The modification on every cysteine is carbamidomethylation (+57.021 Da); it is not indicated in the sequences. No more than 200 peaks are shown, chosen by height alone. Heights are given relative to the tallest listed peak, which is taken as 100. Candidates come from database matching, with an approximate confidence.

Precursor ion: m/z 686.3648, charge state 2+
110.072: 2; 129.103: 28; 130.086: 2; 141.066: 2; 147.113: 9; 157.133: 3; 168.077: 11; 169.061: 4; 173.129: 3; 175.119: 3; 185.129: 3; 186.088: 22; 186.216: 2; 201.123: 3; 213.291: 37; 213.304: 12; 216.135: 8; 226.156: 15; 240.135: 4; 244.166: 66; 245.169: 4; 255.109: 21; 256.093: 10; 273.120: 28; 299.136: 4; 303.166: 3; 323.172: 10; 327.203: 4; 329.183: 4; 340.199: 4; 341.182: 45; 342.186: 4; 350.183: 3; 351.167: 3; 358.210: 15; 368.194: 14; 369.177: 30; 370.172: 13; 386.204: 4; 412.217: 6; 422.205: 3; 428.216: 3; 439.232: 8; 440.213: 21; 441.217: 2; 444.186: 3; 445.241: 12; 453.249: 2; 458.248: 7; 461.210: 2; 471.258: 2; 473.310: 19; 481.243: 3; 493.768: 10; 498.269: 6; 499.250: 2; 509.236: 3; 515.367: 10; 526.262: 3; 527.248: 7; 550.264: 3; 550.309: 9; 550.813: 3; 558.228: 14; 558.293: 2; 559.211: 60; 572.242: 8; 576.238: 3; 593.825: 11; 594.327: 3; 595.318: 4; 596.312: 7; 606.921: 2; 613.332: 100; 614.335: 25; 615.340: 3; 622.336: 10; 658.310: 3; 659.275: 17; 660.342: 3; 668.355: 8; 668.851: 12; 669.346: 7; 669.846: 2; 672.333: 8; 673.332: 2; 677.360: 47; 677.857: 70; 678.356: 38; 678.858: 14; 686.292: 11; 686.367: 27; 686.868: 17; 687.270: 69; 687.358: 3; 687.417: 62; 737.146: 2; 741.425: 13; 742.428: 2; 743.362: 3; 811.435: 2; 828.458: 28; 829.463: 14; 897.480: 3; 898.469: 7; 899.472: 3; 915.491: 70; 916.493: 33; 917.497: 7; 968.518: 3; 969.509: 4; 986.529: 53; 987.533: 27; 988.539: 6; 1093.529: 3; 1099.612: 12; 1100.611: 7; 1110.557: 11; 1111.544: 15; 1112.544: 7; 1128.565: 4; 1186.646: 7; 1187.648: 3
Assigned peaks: 147.11 is y1 +K | 244.17 is y2 +P | 358.21 is y3 +N | 445.24 is y4 +S | 613.33 is y6 +PA | 741.43 is y7 +K | 828.46 is y8 +S | 915.49 is y9 +S | 458.25 is y9^2 | 986.53 is y10 +A | 493.77 is y10^2 | 1099.61 is y11 +L | 550.31 is y11^2 | 1186.65 is y12 +S | 593.83 is y12^2 | 622.34 is y13^2 +G | 186.09 is b2 +QG | 273.12 is b3 +S | 386.20 is b4 +L | 1128.57 is b12 | 129.10 is y1-H2O | 130.09 is y1-NH3 | 226.16 is y2-H2O | 340.20 is y3-H2O | 341.18 is y3-NH3 | 428.22 is y4-NH3 | 498.27 is y5-H2O | 499.25 is y5-NH3 | 595.32 is y6-H2O | 811.44 is y8-NH3 | 897.48 is y9-H2O | 898.47 is y9-NH3 | 968.52 is y10-H2O | 969.51 is y10-NH3 | 168.08 is b2-H2O | 169.06 is b2-NH3 | 255.11 is b3-H2O | 256.09 is b3-NH3 | 368.19 is b4-H2O | 369.18 is b4-NH3 | 439.23 is b5-H2O | 440.21 is b5-NH3 | 526.26 is b6-H2O | 527.25 is b6-NH3 | 1110.56 is b12-H2O | 1111.54 is b12-NH3 | 677.36 is precursor-H2O^2 | 677.86 is precursor-NH3^2 | 686.37 is precursor^2 | 157.13 is LA-CO internal | 173.13 is SL-CO internal | 185.13 is LA internal | 201.12 is SL internal | 216.14 is SK internal | 299.14 is SNP internal | 303.17 is SSK internal | 329.18 is GSLA internal | 370.17 is PASN internal | 245.17 is y2+i | 342.19 is y3-NH3+i | 441.22 is b5-NH3+i | 550.81 is y11^2+i | 594.33 is y12^2+i | 614.34 is y6+i | 615.34 is y6+2i | 678.36 is precursor-NH3^2+i | 678.86 is precursor-NH3^2+2i | 686.87 is precursor^2+i | 742.43 is y7+i | 829.46 is y8+i | 899.47 is y9-NH3+i | 916.49 is y9+i | 917.50 is y9+2i | 987.53 is y10+i | 988.54 is y10+2i | 1100.61 is y11+i | 1112.54 is b12-NH3+i | 1187.65 is y12+i
Top candidate: QGSLASSKPASNPK [secure]
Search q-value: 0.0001; Measured neutral mass: 1370.715 Da

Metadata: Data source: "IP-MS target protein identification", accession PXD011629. Proteins were digested with trypsin. Spectra were acquired by HCD fragmentation.